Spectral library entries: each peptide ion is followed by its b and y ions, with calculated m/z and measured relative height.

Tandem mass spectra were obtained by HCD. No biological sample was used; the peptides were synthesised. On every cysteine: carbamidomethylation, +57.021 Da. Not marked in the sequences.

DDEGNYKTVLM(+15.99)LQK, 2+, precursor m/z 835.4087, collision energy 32
```
- m/z 147.113 (65) y1
- m/z 231.061 (91) b2
- m/z 275.171 (65) y2
- m/z 360.104 (47) b3
- m/z 388.255 (71) y3
- m/z 417.125 (24) b4
- m/z 488.797 (9) y8 2+
- m/z 511.725 (3) b9 2+
- m/z 531.168 (47) b5
- m/z 535.291 (47) y4
- m/z 568.267 (12) b10 2+
- m/z 570.328 (9) y9 2+
- m/z 627.350 (12) y10 2+
- m/z 641.785 (12) b11 2+
- m/z 648.375 (53) y5
- m/z 655.860 (41) y11 2+
- m/z 694.231 (56) b6
- m/z 720.382 (56) y12 2+
- m/z 747.443 (32) y6
- m/z 777.895 (24) y13 2+
- m/z 822.326 (9) b7
- m/z 848.491 (100) y7
- m/z 923.374 (35) b8
- m/z 976.586 (71) y8
- m/z 1022.443 (41) b9
- m/z 1135.527 (32) b10
- m/z 1139.649 (29) y9
- m/z 1253.692 (6) y10
- m/z 1282.562 (18) b11
- m/z 1310.714 (12) y11
- m/z 1395.646 (12) b12
- m/z 1523.705 (3) b13
```

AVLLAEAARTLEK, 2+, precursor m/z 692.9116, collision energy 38
```
- m/z 147.113 (14) y1
- m/z 171.113 (72) b2
- m/z 276.155 (3) y2
- m/z 284.197 (68) b3
- m/z 397.281 (3) b4
- m/z 459.256 (3) y8 2+
- m/z 490.287 (3) y4
- m/z 494.775 (7) y9 2+
- m/z 551.317 (9) y10 2+
- m/z 607.859 (7) y11 2+
- m/z 646.388 (2) y5
- m/z 717.425 (12) y6
- m/z 788.462 (34) y7
- m/z 895.536 (2) b9
- m/z 917.505 (47) y8
- m/z 988.542 (100) y9
- m/z 1101.626 (50) y10
- m/z 1214.710 (24) y11
- m/z 1238.710 (6) b12
```

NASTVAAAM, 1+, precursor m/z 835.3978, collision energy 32
```
- m/z 150.058 (6) y1
- m/z 186.087 (100) b2
- m/z 221.095 (16) y2
- m/z 273.119 (20) b3
- m/z 374.167 (21) b4
- m/z 462.238 (4) y5
- m/z 473.235 (20) b5
- m/z 544.273 (27) b6
- m/z 615.310 (19) b7
- m/z 650.318 (6) y7
- m/z 686.347 (7) b8
```

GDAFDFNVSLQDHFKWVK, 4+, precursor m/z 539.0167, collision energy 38
```
- m/z 147.113 (100) y1
- m/z 173.056 (58) b2
- m/z 244.093 (56) b3
- m/z 246.181 (44) y2
- m/z 391.161 (6) b4
- m/z 422.745 (12) y6 2+
- m/z 432.261 (33) y3
- m/z 506.188 (11) b5
- m/z 544.288 (11) y8 2+
- m/z 560.355 (27) y4
- m/z 600.830 (44) y9 2+
- m/z 644.346 (55) y10 2+
- m/z 653.257 (8) b6
- m/z 693.880 (18) y11 2+
- m/z 707.424 (31) y5
- m/z 844.483 (45) y6
- m/z 959.510 (30) y7
- m/z 1087.568 (20) y8
- m/z 1200.652 (8) y9
- m/z 1287.684 (21) y10
```

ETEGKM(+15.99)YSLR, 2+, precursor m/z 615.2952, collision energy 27
```
- m/z 175.119 (33) y1
- m/z 231.098 (26) b2
- m/z 288.203 (8) y2
- m/z 360.140 (7) b3
- m/z 375.235 (28) y3
- m/z 407.218 (10) y6 2+
- m/z 417.162 (3) b4
- m/z 435.729 (66) y7 2+
- m/z 500.250 (66) y8 2+
- m/z 538.298 (53) y4
- m/z 545.257 (8) b5
- m/z 550.774 (100) y9 2+
- m/z 685.334 (71) y5
- m/z 692.292 (6) b6
- m/z 813.429 (18) y6
- m/z 855.355 (4) b7
- m/z 870.450 (69) y7
- m/z 999.493 (36) y8
- m/z 1055.471 (4) b9
- m/z 1100.541 (3) y9
```

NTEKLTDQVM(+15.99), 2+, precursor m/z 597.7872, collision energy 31
```
- m/z 166.053 (100) y1
- m/z 216.098 (15) b2
- m/z 265.122 (36) y2
- m/z 345.140 (6) b3
- m/z 393.180 (3) y3
- m/z 401.701 (2) b7 2+
- m/z 465.730 (4) b8 2+
- m/z 473.235 (3) b4
- m/z 508.207 (3) y4
- m/z 586.320 (14) b5
- m/z 609.255 (1) y5
- m/z 687.367 (7) b6
- m/z 722.339 (2) y6
- m/z 802.394 (12) b7
- m/z 850.434 (5) y7
- m/z 930.453 (16) b8
- m/z 979.477 (8) y8
- m/z 1029.521 (11) b9
```